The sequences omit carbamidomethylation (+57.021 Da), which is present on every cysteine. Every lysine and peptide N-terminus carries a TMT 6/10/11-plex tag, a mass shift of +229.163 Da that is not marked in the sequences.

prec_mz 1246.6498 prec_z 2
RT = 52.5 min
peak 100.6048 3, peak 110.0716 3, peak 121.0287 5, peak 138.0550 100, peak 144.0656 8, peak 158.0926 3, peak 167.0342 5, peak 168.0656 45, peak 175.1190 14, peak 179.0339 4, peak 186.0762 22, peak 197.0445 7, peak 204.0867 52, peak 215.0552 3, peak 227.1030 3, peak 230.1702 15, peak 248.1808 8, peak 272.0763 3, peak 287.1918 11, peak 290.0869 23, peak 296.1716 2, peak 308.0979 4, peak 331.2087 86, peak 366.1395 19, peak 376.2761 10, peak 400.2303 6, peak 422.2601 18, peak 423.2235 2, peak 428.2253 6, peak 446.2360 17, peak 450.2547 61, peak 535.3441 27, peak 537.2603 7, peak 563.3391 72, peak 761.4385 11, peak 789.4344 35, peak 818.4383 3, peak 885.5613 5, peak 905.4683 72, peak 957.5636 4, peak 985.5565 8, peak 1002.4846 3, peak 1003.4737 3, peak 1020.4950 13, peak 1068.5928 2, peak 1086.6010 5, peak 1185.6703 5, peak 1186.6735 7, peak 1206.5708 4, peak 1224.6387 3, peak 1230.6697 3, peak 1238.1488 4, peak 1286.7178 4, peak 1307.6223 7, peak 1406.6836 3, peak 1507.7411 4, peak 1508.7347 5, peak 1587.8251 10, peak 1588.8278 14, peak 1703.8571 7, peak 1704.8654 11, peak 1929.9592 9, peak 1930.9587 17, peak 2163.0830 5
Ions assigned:
- y1-NH3, 158.0926
- y1, 175.1190
- internal PE, 227.1030
- cleaved tag, 230.1702
- b1, 287.1918
- y3, 331.2087
- a2, 422.2601
- internal PEPV, 423.2235
- y4-H2O, 428.2253
- y4, 446.2360
- b2, 450.2547
- a3, 535.3441
- b3, 563.3391
- a5, 761.4385
- b5, 789.4344
- y8, 818.4383
- y9, 905.4683
- a7, 957.5636
- b7, 985.5565
- y10-H2O, 1002.4846
- y10-NH3, 1003.4737
- y10, 1020.4950
- b8-H2O, 1068.5928
- b8, 1086.6010
- b9, 1185.6703
- b9 isotope, 1186.6735
- y11, 1206.5708
- b10, 1286.7178
- y12, 1307.6223
- y13, 1406.6836
- y14, 1507.7411
- y14 isotope, 1508.7347
- b12, 1587.8251
- b12 isotope, 1588.8278
- y16, 1703.8571
- y16 isotope, 1704.8654
- y18, 1929.9592
- y18 isotope, 1930.9587
Call: GYLPEPVTVTWN(deam)SGTLTN(deam)GVR, probability 99%
Mods: deamidation on N12 and deamidation on N18
Monoisotopic mass: 2491.2798 Da
Explained intensity: 63%
Observed mass: 2491.285 Da

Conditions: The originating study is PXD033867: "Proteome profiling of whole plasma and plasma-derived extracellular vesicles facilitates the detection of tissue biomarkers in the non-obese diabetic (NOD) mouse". Species: Mus musculus. Plasma depleted of albumin, transferrin and IgG, TMT 10-plex labelled, peptides fractionated by HiRIEF (IPG 3-10), then LC-MS/MS on Q Exactive HF. The sample: strain: NOD; fraction: HiRIEF fraction 01. The protease used was trypsin. How were the spectra acquired? On Q Exactive HF, using HCD.